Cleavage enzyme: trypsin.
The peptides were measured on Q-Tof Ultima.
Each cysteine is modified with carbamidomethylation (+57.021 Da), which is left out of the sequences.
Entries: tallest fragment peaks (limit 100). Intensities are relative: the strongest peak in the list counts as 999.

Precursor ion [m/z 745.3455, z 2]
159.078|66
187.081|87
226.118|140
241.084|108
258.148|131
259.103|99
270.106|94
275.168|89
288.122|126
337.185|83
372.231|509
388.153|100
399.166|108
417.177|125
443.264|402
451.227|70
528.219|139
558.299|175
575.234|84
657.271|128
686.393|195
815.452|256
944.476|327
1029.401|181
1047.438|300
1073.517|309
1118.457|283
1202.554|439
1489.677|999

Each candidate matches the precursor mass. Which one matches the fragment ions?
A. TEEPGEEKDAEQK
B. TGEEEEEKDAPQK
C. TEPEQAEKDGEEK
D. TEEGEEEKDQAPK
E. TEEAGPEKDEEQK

Best fit: B
In terms of matched b and y ions, the counts are 1 for A, 14 for B, 0 for C, 8 for D and 1 for E.

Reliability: confident, 99%
Fragment assignments: 1489.68 (p+) | 372.23 (y3+) | 1202.55 (y10+) | 443.26 (y4+) | 944.48 (y8+) | 1073.52 (y9+) | 1047.44 (b9+) | 1118.46 (b10+) | 815.45 (y7+) | 686.39 (y6+) | 1029.40 (b9-H2O+) | 558.30 (y5+) | 226.12 (internal-PQ) | 528.22 (b5-H2O+) | 258.15 (y2-NH3+) | 288.12 (b3+) | 417.18 (b4+) | 399.17 (b4-H2O+) | 270.11 (b3-H2O+) | 275.17 (y2+) | 159.08 (b2+)